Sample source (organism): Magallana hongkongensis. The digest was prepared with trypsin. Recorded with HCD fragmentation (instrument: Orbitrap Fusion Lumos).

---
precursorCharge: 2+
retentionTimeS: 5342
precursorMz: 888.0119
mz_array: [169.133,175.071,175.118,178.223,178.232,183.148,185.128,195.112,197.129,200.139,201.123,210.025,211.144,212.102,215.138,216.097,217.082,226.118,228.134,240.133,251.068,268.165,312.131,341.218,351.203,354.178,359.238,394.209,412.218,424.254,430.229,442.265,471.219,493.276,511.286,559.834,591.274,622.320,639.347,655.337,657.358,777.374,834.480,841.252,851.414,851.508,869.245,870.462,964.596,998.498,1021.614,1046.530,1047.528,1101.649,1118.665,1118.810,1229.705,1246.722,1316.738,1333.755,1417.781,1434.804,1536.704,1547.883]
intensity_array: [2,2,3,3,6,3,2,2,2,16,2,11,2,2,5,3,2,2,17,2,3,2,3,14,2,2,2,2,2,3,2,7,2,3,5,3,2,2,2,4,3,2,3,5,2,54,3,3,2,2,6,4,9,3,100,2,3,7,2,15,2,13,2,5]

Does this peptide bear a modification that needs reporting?
No modifications to list.

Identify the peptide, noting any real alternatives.
1. NILTSQPGLPGPLQLAR - 99%

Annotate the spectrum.
175.118: y1+; 183.148: int(LP-CO); 185.128: int(LA); 197.129: int(LT-H2O); 200.139: a2+; 211.144: int(LP); 215.138: int(LT); 216.097: int(SQ); 226.118: int(QP); 228.134: b2+; 268.165: int(PGL); 341.218: b3+; 359.238: y3+; 424.254: b4-H2O+; 430.229: int(LTSQ); 442.265: b4+; 493.276: int(PGPLQ); 511.286: b5-H2O+; 559.834: y11++; 639.347: b6-H2O+; 657.358: b6+; 834.480: y8-NH3+; 851.508: y8+; 964.596: y9+; 1021.614: y10+; 1101.649: y11-NH3+; 1118.665: y11+; 1229.705: y12-NH3+; 1246.722: y12+; 1316.738: y13-NH3+; 1333.755: y13+; 1417.781: y14-NH3+; 1434.804: y14+; 1547.883: y15+

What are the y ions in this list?
y1, y3, y8, y9, y10, y11, y12, y13, y14 and y15.

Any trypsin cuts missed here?
Missed sites: 0.